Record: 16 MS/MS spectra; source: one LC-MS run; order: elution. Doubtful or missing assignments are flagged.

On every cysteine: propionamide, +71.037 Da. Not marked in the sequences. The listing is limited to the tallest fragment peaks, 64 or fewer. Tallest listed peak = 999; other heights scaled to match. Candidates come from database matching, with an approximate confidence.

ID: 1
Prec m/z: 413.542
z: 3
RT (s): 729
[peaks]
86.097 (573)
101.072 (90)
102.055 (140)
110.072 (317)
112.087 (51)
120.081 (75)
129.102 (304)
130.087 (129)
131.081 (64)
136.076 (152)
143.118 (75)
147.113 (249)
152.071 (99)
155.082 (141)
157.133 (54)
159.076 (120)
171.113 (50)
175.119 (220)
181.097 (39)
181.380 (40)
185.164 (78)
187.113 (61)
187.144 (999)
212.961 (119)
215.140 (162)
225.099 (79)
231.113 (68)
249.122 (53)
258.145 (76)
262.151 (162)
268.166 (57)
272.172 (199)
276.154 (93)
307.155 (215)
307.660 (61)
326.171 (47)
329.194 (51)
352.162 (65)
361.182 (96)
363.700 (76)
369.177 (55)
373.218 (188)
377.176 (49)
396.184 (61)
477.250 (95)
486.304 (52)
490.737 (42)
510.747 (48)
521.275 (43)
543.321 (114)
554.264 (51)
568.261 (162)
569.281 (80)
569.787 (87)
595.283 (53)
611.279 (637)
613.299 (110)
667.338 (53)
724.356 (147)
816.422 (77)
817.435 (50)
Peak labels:
m/z 86.097: immonium L/I
m/z 110.072: immonium H
m/z 175.119: y_1
m/z 272.172: y_2
m/z 373.218: y_3
m/z 102.055: immonium E
m/z 543.321: y_5
m/z 477.250: y_9^2
m/z 569.787: y_11^2 13C
m/z 569.281: y_11^2
m/z 816.422: y_8
m/z 258.145: a_3
m/z 187.113: y_3^2
m/z 486.304: y_4
m/z 112.087: immonium R-17
m/z 171.113: a_2
m/z 181.097: b_2-18
Proposed peptide: TPSHGSEGLTPR
Match probability: 0.99
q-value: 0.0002
Measured neutral mass: 1237.604 Da

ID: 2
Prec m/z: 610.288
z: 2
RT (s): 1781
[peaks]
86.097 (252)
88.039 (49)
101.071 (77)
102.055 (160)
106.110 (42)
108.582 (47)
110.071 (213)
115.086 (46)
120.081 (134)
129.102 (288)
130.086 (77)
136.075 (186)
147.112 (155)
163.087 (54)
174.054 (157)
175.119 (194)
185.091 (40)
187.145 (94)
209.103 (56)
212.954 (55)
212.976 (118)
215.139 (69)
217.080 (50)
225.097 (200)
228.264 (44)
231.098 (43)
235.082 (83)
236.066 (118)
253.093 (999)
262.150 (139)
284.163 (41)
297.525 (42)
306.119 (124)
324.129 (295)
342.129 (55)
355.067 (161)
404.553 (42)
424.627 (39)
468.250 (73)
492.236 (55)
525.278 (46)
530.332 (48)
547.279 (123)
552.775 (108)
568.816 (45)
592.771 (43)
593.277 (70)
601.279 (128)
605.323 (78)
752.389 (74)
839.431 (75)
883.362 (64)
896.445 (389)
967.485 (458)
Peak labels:
m/z 253.093: b_2
m/z 967.485: y_9
m/z 896.445: y_8
m/z 324.129: b_3
m/z 86.097: immonium L/I
m/z 110.071: immonium H
m/z 225.097: a_2
m/z 175.119: y_1
m/z 102.055: immonium E
m/z 262.150: y_2
m/z 120.081: immonium F
m/z 601.279: prec-18^2
m/z 306.119: b_3-18
m/z 552.775: y_10^2
m/z 187.145: int. LT-28
m/z 235.082: b_2-18
m/z 605.323: y_5
m/z 839.431: y_7
m/z 752.389: y_6
m/z 215.139: int. LT
m/z 209.103: int. HA
m/z 492.236: y_4
m/z 217.080: int. ES
m/z 88.039: a_1
m/z 231.098: int. TE
Proposed peptide: DHAGSFLTESR
Match probability: 0.99
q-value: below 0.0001
Measured neutral mass: 1218.561 Da

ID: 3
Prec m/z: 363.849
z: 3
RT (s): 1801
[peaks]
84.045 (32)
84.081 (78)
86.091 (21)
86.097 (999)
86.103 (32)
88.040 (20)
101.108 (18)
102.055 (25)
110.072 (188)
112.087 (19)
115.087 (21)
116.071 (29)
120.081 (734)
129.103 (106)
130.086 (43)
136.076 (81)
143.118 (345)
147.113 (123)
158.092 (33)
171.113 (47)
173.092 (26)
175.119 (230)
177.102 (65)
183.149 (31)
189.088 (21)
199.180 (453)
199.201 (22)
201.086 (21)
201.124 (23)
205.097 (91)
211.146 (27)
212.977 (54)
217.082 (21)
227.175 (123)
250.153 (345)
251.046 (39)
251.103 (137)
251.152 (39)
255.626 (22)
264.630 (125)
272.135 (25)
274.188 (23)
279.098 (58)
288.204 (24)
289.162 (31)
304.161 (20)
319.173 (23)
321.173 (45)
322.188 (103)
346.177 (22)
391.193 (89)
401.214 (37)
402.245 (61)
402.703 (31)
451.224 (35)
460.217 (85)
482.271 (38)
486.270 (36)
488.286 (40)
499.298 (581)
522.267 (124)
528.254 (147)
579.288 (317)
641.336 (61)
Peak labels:
m/z 86.097: immonium L/I
m/z 143.118: a_2
m/z 175.119: y_1
m/z 110.072: immonium H
m/z 528.254: y_4
m/z 264.630: y_4^2
m/z 391.193: y_3
m/z 460.217: y_7^2
m/z 136.076: immonium Y
m/z 641.336: y_5
m/z 171.113: b_2
m/z 321.173: y_5^2
m/z 158.092: y_1-17
m/z 84.045: immonium E-18
m/z 402.703: y_6^2
m/z 102.055: immonium E
m/z 255.626: y_4-18^2
m/z 304.161: y_2
m/z 88.040: immonium D
m/z 112.087: immonium R-17
Proposed peptide: GLDYLHSER
Match probability: 0.99
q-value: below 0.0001
Measured neutral mass: 1088.525 Da

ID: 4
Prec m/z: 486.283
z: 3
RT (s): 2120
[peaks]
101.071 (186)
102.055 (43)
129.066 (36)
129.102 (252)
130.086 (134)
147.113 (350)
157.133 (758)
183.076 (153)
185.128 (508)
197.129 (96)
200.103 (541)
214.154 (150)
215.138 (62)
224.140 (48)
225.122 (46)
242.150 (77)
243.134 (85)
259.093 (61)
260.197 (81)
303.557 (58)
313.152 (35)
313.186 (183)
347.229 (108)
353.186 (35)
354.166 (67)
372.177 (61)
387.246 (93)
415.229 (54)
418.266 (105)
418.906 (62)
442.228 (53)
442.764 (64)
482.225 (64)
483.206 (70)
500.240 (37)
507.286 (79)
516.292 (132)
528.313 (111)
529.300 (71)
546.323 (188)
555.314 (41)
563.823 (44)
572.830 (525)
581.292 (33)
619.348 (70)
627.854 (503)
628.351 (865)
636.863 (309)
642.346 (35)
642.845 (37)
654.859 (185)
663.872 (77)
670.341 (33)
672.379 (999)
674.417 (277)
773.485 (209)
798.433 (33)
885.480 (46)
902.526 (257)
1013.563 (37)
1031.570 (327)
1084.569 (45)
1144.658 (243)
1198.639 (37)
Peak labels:
m/z 672.379: y_12^2
m/z 628.351: y_11-17^2
m/z 157.133: a_2
m/z 200.103: int. AQ
m/z 572.830: y_10^2
m/z 185.128: b_2
m/z 627.854: y_11-18^2
m/z 147.113: y_1
m/z 1031.570: y_9
m/z 636.863: y_11^2
m/z 674.417: y_6
m/z 902.526: y_8
m/z 129.102: y_1-18
m/z 1144.658: y_10
m/z 773.485: y_7
m/z 546.323: y_5
m/z 101.071: immonium Q
m/z 313.186: b_3
m/z 214.154: int. QL-28
m/z 130.086: y_1-17
m/z 516.292: y_9^2
m/z 528.313: y_5-18
m/z 347.229: y_3
m/z 418.266: y_4
m/z 387.246: y_7^2
m/z 243.134: int. LE
m/z 260.197: y_2
m/z 507.286: y_9-18^2
m/z 663.872: y_12-17^2
m/z 242.150: int. QL
m/z 529.300: y_5-17
m/z 354.166: int. LEE-18
m/z 442.764: y_8-18^2
m/z 215.138: int. LE-28
m/z 372.177: int. LEE
m/z 259.093: int. EE
m/z 415.229: int. KQAS
m/z 442.228: int. AQLE
m/z 225.122: int. LE-18
m/z 563.823: y_10-18^2
m/z 102.055: immonium E
m/z 555.314: b_5
m/z 1013.563: y_9-18
Proposed peptide: IAQLEEVKQASIK
Match probability: 0.99
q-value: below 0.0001
Measured neutral mass: 1455.827 Da

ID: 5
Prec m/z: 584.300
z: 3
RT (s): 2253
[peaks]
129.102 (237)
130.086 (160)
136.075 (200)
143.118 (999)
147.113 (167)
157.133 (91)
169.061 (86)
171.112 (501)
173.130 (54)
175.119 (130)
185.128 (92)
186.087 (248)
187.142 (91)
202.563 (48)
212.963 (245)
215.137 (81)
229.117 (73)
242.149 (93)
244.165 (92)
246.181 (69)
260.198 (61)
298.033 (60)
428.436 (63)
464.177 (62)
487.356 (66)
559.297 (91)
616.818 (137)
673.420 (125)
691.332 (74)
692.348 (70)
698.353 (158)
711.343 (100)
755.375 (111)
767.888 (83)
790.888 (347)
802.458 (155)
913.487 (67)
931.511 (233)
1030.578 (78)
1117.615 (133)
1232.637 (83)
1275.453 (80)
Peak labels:
m/z 143.118: a_2
m/z 171.112: b_2
m/z 790.888: y_14^2
m/z 186.087: int. AN
m/z 129.102: y_1-18
m/z 931.511: y_8
m/z 136.075: immonium Y
m/z 147.113: y_1
m/z 130.086: y_1-17
m/z 698.353: y_12^2
m/z 802.458: y_7
m/z 616.818: y_11^2
m/z 1117.615: y_10
m/z 673.420: y_6
m/z 755.375: y_13^2
m/z 242.149: b_3
m/z 1232.637: y_11
m/z 1030.578: y_9
m/z 229.117: int. VE
m/z 246.181: y_2
m/z 913.487: y_8-18
m/z 487.356: y_4
m/z 464.177: int. ANYD
Proposed peptide: AVANYDSVEEGEKIVK
Match probability: 0.99
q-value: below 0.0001
Measured neutral mass: 1749.878 Da

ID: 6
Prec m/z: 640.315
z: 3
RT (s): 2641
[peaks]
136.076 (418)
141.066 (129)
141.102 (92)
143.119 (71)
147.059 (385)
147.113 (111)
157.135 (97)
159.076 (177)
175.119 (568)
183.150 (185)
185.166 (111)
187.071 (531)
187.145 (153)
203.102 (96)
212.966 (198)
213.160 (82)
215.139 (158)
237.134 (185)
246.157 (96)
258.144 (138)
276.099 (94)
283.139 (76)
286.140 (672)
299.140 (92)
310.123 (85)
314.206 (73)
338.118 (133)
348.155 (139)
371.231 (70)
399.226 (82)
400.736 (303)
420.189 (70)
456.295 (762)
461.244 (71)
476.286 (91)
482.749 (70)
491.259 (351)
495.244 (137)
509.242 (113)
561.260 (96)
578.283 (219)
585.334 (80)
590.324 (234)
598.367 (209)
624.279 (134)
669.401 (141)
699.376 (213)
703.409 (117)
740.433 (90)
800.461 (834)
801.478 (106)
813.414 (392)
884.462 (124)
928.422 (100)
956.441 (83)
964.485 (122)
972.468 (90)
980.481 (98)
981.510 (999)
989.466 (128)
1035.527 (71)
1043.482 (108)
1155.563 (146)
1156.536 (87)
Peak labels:
m/z 981.510: y_9
m/z 456.295: y_4
m/z 286.140: b_3
m/z 175.119: y_1
m/z 187.071: b_2
m/z 136.076: immonium Y
m/z 813.414: y_7
m/z 491.259: y_9^2
m/z 578.283: y_10^2
m/z 699.376: y_6
m/z 159.076: a_2
m/z 215.139: int. IT
m/z 187.145: int. IT-28
m/z 1155.563: y_10
m/z 258.144: a_3
m/z 338.118: int. YC
m/z 884.462: y_8
m/z 964.485: y_9-17
m/z 185.166: int. VI-28
m/z 203.102: int. TT
m/z 246.157: y_2
m/z 310.123: int. YC-28
m/z 399.226: b_4
m/z 213.160: int. VI
m/z 585.334: y_5
m/z 283.139: int. PAN
m/z 314.206: int. VIT
m/z 371.231: a_4
m/z 482.749: y_9-17^2
Proposed peptide: GEVITTYCPANNEPIAR
Match probability: 0.99
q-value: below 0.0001
Measured neutral mass: 1917.923 Da
Likely co-fragmented peptide: FKHENYGLMPLNSTLR (3+, m/z 640.66): y_4 476.286, y_5 590.324, y_6 703.409, y_7 800.461

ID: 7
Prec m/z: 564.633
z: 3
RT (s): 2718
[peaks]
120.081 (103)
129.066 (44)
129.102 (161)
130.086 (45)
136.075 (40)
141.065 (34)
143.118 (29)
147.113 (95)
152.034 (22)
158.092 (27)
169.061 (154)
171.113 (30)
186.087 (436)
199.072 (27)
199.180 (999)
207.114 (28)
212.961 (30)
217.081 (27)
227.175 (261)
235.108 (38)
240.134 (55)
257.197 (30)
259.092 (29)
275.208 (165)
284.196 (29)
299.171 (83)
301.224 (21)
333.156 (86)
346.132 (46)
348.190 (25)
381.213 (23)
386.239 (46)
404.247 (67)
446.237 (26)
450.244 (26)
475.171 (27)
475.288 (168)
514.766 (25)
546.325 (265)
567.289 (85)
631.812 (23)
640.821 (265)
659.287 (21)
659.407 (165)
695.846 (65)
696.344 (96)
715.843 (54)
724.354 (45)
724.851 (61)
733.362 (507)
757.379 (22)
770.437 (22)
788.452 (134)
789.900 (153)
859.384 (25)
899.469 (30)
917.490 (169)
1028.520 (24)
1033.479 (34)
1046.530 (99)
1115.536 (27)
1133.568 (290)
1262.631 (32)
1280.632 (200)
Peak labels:
m/z 199.180: a_2
m/z 733.362: y_13^2
m/z 186.087: int. GQ
m/z 1133.568: y_10
m/z 546.325: y_5
m/z 640.821: y_11^2
m/z 227.175: b_2
m/z 1280.632: y_11
m/z 917.490: y_8
m/z 475.288: y_4
m/z 659.407: y_6
m/z 275.208: y_2
m/z 129.102: y_1-18
m/z 789.900: y_14^2
m/z 788.452: y_7
m/z 120.081: immonium F
m/z 1046.530: y_9
m/z 696.344: y_12-17^2
m/z 147.113: y_1
m/z 333.156: int. GQF
m/z 567.289: y_10^2
m/z 299.171: int. LGQ
m/z 404.247: y_3
m/z 695.846: y_12-18^2
m/z 724.851: y_13-17^2
m/z 386.239: y_3-18
m/z 130.086: y_1-17
m/z 724.354: y_13-18^2
m/z 235.108: int. FS
m/z 1033.479: b_9
m/z 1262.631: y_11-18
m/z 257.197: y_2-18
m/z 171.113: int. LG
m/z 284.196: b_3
m/z 259.092: int. EE
m/z 143.118: int. LG-28
m/z 207.114: int. FS-28
m/z 199.072: int. SE-18
m/z 158.092: int. GQ-28
m/z 217.081: int. SE
m/z 446.237: int. LGQF
m/z 450.244: y_8-18^2
m/z 514.766: y_9-18^2
m/z 1028.520: y_9-18
m/z 631.812: y_11-18^2
m/z 757.379: b_7-18
m/z 770.437: y_7-18
Proposed peptide: LLGQFSEEELAAEKK
Match probability: 0.99
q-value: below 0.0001
Measured neutral mass: 1690.877 Da

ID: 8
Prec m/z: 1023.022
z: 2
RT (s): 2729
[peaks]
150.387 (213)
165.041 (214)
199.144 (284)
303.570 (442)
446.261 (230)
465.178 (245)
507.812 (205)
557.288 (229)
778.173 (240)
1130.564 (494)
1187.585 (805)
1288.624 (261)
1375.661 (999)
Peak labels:
m/z 1375.661: y_14
m/z 1187.585: y_12
m/z 1130.564: y_11
m/z 199.144: b_2
m/z 1288.624: y_13
m/z 446.261: y_4
Proposed peptide: VVLGDSVSTGPSDQTGVAEVK
Match probability: 0.90
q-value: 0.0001
Measured neutral mass: 2044.029 Da

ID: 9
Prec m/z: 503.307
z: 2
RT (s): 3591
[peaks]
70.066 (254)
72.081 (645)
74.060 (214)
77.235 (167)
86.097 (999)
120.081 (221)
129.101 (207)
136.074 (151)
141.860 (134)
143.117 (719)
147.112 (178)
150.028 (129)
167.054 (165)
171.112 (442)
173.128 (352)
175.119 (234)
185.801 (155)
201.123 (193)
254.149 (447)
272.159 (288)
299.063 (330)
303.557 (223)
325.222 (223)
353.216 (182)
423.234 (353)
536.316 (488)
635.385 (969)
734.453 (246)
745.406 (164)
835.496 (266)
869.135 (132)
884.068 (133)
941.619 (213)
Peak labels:
m/z 86.097: immonium L/I
m/z 635.385: y_5
m/z 143.117: a_2
m/z 72.081: immonium V
m/z 536.316: y_4
m/z 254.149: b_3-18
m/z 171.112: b_2
m/z 423.234: y_3
m/z 173.128: int. TV-28
m/z 272.159: b_3
m/z 835.496: y_7
m/z 734.453: y_6
m/z 175.119: y_1
m/z 120.081: immonium F
m/z 74.060: immonium T
m/z 201.123: int. TV
m/z 353.216: b_4-18
Proposed peptide: GLTVVITFR
Match probability: 0.99
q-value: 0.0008
Measured neutral mass: 1004.599 Da

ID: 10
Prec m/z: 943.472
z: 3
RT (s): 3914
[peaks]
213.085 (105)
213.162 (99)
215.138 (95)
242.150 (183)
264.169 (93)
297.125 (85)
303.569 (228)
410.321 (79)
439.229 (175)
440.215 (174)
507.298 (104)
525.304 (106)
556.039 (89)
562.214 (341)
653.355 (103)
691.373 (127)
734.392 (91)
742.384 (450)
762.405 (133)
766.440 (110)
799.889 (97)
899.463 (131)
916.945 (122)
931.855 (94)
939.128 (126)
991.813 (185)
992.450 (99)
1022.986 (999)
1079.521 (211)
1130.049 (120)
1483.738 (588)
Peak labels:
m/z 1022.986: y_20^2
m/z 1483.738: y_15
m/z 742.384: y_15^2
m/z 562.214: int. PDFSD
m/z 1079.521: y_21^2
m/z 242.150: b_2
m/z 439.229: b_4-18
m/z 440.215: b_4-17
m/z 762.405: y_8
m/z 899.463: y_9
m/z 691.373: y_7
m/z 916.945: y_18^2
m/z 1130.049: y_22^2
m/z 766.440: b_7-18
m/z 213.085: int. PD
m/z 653.355: b_6-18
m/z 799.889: y_16^2
m/z 215.138: int. TI
Proposed peptide: QLNTITLPDFSDPETGSIHATSVAASR
Match probability: 0.90
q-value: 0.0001
Measured neutral mass: 2827.394 Da

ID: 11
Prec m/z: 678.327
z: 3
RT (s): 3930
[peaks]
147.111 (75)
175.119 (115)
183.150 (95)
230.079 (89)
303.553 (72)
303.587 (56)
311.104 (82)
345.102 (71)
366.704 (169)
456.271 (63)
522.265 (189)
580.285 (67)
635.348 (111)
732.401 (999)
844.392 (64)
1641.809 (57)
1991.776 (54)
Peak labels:
m/z 732.401: y_6
m/z 522.265: y_4
m/z 366.704: y_6^2
m/z 175.119: y_1
m/z 635.348: y_5
m/z 311.104: b_2
m/z 345.102: int. GGDD
m/z 844.392: b_7
Proposed peptide: YM(ox)IGVTYGGDDIPLSPYR
Match probability: 0.90
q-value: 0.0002
Measured neutral mass: 2031.959 Da

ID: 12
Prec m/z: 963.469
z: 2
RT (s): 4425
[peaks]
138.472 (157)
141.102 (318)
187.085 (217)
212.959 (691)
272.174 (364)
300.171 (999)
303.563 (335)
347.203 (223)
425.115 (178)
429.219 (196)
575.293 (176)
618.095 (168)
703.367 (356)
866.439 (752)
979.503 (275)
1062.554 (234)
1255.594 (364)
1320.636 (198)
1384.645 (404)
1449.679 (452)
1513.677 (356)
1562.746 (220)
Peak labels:
m/z 300.171: b_2
m/z 866.439: y_7
m/z 1449.679: y_12-64
m/z 1384.645: y_11
m/z 272.174: a_2
m/z 1255.594: y_10
m/z 1513.677: y_12
m/z 703.367: y_6
m/z 979.503: y_8
m/z 1062.554: y_9-64
m/z 347.203: y_3
m/z 1320.636: y_11-64
Proposed peptide: LWLEEEM(ox)LYQEVTAR
Match probability: 0.99
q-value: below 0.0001
Measured neutral mass: 1924.923 Da

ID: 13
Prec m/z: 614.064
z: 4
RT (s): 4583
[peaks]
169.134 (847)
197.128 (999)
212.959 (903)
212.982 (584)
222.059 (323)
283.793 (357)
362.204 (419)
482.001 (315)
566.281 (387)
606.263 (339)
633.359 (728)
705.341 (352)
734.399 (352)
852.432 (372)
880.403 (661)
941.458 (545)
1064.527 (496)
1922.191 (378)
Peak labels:
m/z 633.359: y_6
m/z 880.403: b_7
m/z 1064.527: y_10
m/z 362.204: y_3
m/z 734.399: y_7
Proposed peptide: WTLQM(ox)GFPVITVDTNTGTISQK
Match probability: 0.60
Not ruled out: something else (0.40)
Measured neutral mass: 2452.227 Da

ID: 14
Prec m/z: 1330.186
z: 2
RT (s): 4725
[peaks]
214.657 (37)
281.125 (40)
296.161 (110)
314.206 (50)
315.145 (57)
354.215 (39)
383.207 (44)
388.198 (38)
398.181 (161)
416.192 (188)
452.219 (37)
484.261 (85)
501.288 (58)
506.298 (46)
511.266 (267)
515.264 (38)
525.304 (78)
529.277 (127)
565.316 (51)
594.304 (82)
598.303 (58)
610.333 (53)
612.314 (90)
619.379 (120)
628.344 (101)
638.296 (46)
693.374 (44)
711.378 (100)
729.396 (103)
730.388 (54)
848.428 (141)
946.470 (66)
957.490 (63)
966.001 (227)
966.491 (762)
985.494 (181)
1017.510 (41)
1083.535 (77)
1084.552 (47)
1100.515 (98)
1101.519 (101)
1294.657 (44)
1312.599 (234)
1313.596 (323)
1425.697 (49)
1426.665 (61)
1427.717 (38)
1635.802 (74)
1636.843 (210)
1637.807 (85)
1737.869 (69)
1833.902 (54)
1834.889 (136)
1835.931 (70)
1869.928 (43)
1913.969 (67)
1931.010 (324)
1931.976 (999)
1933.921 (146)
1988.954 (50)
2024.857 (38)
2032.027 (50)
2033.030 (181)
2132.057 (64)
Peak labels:
m/z 1931.010: y_17
m/z 1313.596: y_11 13C
m/z 511.266: b_5-18
m/z 1312.599: y_11
m/z 966.001: y_17^2
m/z 416.192: b_4
m/z 985.494: y_8
m/z 398.181: b_4-18
m/z 848.428: y_7
m/z 529.277: b_5
m/z 619.379: int. PPTPII
m/z 296.161: int. TPP
m/z 729.396: b_7
m/z 628.344: b_6
m/z 1101.519: y_9 13C
m/z 711.378: b_7-18
m/z 1100.515: y_9
m/z 1635.802: y_14
m/z 1913.969: y_17-17
m/z 957.490: y_17-17^2
m/z 315.145: b_3
m/z 1833.902: y_16
m/z 610.333: b_6-18
m/z 2032.027: y_18
m/z 314.206: int. TIV
m/z 1425.697: y_12
m/z 638.296: y_5
m/z 506.298: int. PPTPI
m/z 1294.657: y_23^2
m/z 388.198: a_4
m/z 452.219: y_4
Proposed peptide: AGWTIVTPPTPIIPDDHPLWMSSK
Match probability: 0.99
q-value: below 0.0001
Measured neutral mass: 2658.357 Da

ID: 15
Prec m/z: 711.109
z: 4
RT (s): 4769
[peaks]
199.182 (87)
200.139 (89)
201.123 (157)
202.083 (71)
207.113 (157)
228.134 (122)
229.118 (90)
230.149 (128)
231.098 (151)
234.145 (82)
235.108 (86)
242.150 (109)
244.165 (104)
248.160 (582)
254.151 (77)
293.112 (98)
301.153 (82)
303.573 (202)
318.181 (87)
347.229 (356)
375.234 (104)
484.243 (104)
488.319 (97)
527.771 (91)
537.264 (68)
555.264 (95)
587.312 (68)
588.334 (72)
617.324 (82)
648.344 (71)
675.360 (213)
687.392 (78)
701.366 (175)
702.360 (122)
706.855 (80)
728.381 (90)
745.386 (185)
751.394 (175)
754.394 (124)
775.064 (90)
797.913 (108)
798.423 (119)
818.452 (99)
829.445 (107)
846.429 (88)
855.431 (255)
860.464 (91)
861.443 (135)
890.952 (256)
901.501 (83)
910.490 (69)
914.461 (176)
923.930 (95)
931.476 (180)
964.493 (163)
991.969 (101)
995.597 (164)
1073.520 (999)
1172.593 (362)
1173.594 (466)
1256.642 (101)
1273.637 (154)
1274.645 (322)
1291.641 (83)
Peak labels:
m/z 890.952: y_16^2
m/z 855.431: y_15^2
m/z 914.461: b_9
m/z 751.394: b_8
m/z 964.493: y_17^2
m/z 797.913: y_14^2
m/z 375.234: y_3
m/z 818.452: y_7
m/z 488.319: y_4
m/z 846.429: y_15-18^2
m/z 706.855: prec-17^4
Proposed peptide: APVPTGEVYFADSFDRGTLSGWILSR
Match probability: 0.90
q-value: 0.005
Measured neutral mass: 2840.407 Da

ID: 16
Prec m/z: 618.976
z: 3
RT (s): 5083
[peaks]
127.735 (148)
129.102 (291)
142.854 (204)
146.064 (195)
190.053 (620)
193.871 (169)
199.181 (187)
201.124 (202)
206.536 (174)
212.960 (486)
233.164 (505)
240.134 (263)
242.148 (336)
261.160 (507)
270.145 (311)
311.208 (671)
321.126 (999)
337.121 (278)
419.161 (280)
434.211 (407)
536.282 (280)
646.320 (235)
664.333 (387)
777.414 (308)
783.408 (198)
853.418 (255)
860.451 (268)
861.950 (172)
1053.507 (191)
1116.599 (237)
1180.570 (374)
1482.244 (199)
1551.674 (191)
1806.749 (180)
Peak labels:
m/z 321.126: b_2
m/z 434.211: b_3
m/z 664.333: y_5
m/z 1180.570: y_10
m/z 777.414: y_6
m/z 129.102: y_1-18
m/z 536.282: y_4
m/z 860.451: y_7-64
m/z 646.320: y_5-18
m/z 146.064: a_1
Proposed peptide: (ac)-MFLLQGAQM(ox)LQM(ox)LEK
Match probability: 0.90
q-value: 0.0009
Measured neutral mass: 1853.906 Da

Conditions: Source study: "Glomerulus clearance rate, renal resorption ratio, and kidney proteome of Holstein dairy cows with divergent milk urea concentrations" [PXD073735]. The sample under study is from Bos taurus. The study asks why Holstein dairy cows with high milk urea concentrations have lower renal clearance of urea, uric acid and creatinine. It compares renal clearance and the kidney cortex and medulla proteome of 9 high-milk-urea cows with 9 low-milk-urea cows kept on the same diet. Enzymatic digestion was performed using trypsin. Acquired on Q Exactive HF.